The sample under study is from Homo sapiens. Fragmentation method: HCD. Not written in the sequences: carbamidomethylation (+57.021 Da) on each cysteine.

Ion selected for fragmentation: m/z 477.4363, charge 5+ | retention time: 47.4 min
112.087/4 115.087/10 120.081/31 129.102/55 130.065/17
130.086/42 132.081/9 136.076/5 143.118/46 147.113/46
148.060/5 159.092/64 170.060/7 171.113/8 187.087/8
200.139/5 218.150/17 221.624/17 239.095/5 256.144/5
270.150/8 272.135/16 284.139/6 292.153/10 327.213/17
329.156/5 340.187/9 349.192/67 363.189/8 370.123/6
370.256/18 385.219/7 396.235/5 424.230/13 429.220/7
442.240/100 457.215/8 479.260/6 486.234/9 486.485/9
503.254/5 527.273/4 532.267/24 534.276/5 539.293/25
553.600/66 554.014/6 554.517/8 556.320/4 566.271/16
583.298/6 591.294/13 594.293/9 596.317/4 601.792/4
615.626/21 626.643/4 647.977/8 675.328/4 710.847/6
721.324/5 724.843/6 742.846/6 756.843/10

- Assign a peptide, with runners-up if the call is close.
  GLRDPWGRNEAWRYM[Oxidation]GGFAK (prob. 0.99)

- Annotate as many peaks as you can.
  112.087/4[imm. R-NH3] 115.087/10[?] 120.081/31[imm. F] 129.102/55[y1-H2O] 130.065/17[?]
130.086/42[y1-NH3] 132.081/9[?] 136.076/5[imm. Y] 143.118/46[a2] 147.113/46[y1]
148.060/5[?] 159.092/64[imm. W] 170.060/7[?] 171.113/8[b2] 187.087/8[?]
200.139/5[y2-H2O] 218.150/17[y2] 221.624/17[b4++] 239.095/5[?] 256.144/5[PW-CO internal]
270.150/8[b5++] 272.135/16[RD internal] 284.139/6[PW internal] 292.153/10[?] 327.213/17[b3]
329.156/5[?] 340.187/9[?] 349.192/67[?] 363.189/8[b6++] 370.123/6[?]
370.256/18[?] 385.219/7[LRD internal] 396.235/5[?] 424.230/13[b4-H2O] 429.220/7[?]
442.240/100[b4] 457.215/8[GRNE internal] 479.260/6[y5] 486.234/9[?] 486.485/9[?]
503.254/5[?] 527.273/4[?] 532.267/24[b13+++] 534.276/5[y9-CH4SO++] 539.293/25[b5]
553.600/66[y14+++] 554.014/6[?] 554.517/8[?] 556.320/4[?] 566.271/16[y9++]
583.298/6[?] 591.294/13[b10++] 594.293/9[?] 596.317/4[?] 601.792/4[y10++]
615.626/21[y15+++] 626.643/4[?] 647.977/8[y16+++] 675.328/4[?] 710.847/6[b12-H2O++]
721.324/5[?] 724.843/6[?] 742.846/6[?] 756.843/10[?]

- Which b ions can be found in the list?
  b2, b3, b4, b5, b6, b10 and b13.